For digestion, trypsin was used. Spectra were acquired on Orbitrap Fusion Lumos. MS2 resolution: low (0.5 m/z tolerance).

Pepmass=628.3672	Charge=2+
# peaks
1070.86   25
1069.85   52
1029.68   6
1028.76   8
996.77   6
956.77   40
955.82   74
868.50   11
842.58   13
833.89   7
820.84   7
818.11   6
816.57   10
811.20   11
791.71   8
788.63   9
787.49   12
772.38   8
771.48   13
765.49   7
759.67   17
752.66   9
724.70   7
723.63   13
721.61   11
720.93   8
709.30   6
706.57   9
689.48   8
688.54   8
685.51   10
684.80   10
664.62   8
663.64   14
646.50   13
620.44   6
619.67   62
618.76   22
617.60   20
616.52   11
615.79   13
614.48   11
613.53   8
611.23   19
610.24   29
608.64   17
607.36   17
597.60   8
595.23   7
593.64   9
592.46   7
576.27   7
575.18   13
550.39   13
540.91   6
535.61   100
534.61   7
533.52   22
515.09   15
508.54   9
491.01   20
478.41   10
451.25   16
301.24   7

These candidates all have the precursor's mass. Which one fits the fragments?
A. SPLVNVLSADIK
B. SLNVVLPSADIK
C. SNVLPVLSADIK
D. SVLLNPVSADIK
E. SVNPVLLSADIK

Final answer: E, SVNPVLLSADIK. Tally of matched b and y ions: 5 for A, 4 for B, 9 for C, 7 for D and 11 for E.

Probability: 99%
Peak assignments: 533.52 y5; 646.50 y6; 759.67 y7; 955.82 y9; 1069.85 y10; 535.61 y10²⁺; 301.24 b3; 723.63 b7; 996.77 b10; 592.46 b6-H2O; 706.57 b7-NH3; 619.67 parent-H2O²⁺; 534.61 y5 M+1; 724.70 b7 M+1; 956.77 y9 M+1; 1070.86 y10 M+1